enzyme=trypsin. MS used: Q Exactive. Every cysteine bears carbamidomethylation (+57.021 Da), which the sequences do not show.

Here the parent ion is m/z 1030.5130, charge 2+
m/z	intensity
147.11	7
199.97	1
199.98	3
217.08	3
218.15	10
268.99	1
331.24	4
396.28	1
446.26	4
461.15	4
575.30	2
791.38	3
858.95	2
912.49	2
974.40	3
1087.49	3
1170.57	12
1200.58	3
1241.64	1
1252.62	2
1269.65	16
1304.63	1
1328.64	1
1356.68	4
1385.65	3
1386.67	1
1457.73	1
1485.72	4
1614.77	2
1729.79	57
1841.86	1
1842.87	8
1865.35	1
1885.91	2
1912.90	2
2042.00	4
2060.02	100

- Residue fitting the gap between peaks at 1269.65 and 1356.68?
  Subtraction gives 87.03, which matches the residue mass of serine (S) (87.03).

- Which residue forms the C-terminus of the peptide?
  Lysine (K)

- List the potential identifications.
  AGSEGQLLREEVSEEDIAK
P(correct): 99%

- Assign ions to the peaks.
  precursor (2060.02), b16 (1729.79), b12 (1269.65), b11 (1170.57), y2 (218.15), b17 (1842.87), y1 (147.11), y3 (331.24), b14 (1485.72), int SEED (461.15), y4 (446.26), b13 (1356.68), y7 (791.38), int SE (217.08), b15 (1614.77), b9 (912.49), b12-NH3 (1252.62), y5 (575.30), a14 (1457.73), y11 (1304.63)

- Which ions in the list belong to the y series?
  y1, y2, y3, y4, y5, y7 and y11.